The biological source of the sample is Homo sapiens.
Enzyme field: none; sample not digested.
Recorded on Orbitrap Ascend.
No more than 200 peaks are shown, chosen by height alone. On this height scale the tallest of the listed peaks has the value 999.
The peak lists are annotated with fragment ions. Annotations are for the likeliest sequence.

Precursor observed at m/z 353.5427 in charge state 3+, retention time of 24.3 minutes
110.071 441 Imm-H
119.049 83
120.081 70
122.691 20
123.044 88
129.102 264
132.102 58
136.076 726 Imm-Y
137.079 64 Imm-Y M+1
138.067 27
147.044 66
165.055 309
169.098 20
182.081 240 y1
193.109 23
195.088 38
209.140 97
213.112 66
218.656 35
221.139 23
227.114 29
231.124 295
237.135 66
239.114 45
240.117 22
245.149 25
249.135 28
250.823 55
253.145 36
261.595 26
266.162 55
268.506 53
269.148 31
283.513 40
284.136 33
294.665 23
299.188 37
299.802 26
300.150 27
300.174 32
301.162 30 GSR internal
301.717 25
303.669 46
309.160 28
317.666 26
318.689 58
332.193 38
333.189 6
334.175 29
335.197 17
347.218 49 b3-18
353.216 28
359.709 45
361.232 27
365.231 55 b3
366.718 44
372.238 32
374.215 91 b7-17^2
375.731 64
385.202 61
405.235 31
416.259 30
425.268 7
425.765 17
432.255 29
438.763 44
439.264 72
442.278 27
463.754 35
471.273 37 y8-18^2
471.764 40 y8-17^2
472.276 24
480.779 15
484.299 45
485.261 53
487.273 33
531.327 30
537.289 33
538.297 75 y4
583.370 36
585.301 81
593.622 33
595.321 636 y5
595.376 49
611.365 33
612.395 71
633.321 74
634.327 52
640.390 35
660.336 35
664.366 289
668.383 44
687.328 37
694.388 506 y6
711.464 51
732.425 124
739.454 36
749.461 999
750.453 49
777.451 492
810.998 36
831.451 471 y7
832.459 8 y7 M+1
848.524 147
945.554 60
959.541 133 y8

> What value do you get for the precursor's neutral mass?
1057.606 Da, the result of (m/z minus 1.00728) times 3.

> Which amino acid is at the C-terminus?
Tyrosine, written Y.

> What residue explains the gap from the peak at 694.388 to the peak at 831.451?
gap=137.063; residue=histidine (H); residue mass=137.059

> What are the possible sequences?
#1 VKHVGSRLY (confidence 0.99)

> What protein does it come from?
Filamin-A (FLNA, P21333), residues 2606 to 2614.

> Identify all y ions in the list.
y1, y4, y5, y6, y7 and y8.

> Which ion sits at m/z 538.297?
That peak, m/z 538.297, is y4: the last 4 residues (SRLY), charge 1+.

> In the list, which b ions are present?
b3.